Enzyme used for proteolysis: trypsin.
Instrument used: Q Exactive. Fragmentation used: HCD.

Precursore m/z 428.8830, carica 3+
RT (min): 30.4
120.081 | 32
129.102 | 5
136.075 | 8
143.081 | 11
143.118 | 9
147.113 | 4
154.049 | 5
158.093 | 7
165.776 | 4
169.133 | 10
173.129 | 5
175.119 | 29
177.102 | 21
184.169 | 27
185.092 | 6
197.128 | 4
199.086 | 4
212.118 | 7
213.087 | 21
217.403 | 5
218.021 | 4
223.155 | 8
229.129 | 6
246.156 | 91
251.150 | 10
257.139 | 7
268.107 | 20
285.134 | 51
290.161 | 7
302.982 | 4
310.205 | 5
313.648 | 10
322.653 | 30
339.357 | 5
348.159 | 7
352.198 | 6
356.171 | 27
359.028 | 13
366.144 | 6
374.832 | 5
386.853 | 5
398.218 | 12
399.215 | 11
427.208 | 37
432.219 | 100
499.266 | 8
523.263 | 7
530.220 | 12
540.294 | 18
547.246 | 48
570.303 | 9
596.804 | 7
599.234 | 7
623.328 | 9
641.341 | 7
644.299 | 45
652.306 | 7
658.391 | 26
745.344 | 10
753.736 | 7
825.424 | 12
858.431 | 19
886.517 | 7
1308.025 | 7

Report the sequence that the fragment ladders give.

The neutral mass is 1283.627 Da for the 3+ precursor at m/z 428.8830.

y fragments, read from the C-terminus, starting with one water and one proton (19.018):
y1 175.119: +156.101 = R
y2 246.156: +71.037 = A
y ion 432.219: +186.063 = a gap (could be W, or A + D, or E + G, in either order)
y ion 547.246: +115.027 = D
y ion 644.299: +97.053 = P
y ion 745.344: +101.045 = T
y ion 858.431: +113.087 = L/I
End of the y ladder to MH+: 426.20 = an unassigned stretch

b ladder, starting at 1.007 for a proton, read from the N-terminus:
b2 143.081: +142.074 = a mass that would fit A + A
b4 427.208: +284.127 = a gap (could be F + H, in either order)
b5 540.294: +113.086 = L/I
b6 641.341: +101.047 = T

Reading, N- to C-terminus: <142.074><284.127>LTPD<186.063>AR (unresolved stretches are given as masses). Leu and Ile weigh the same, so both are written L.

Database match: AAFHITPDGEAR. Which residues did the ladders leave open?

142.074: AA, 142.074 by calculation
284.127: FH, 284.127 by calculation
186.063: GE, 186.064 by calculation
Total: 1283.626 Da calculated, 1283.627 Da from the precursor.

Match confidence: 99%
Fragment assignments:
120.08 Imm-F
143.08 b2
158.09 y1-NH3
175.12 y1
185.09 internal PD-CO
213.09 internal PD
223.16 internal HI-CO
229.13 y2-NH3
246.16 y2
251.15 internal HI
257.14 internal FH-CO
285.13 internal FH
313.65 y6-H2O++
322.65 y6++
352.20 internal HIT
356.17 internal AFH
398.22 internal FHI
399.22 a4
427.21 b4
432.22 y4
499.27 internal FHIT
530.22 y5-NH3
540.29 b5
547.25 y5
623.33 b6-H2O
641.34 b6
644.30 y6
745.34 y7
858.43 y8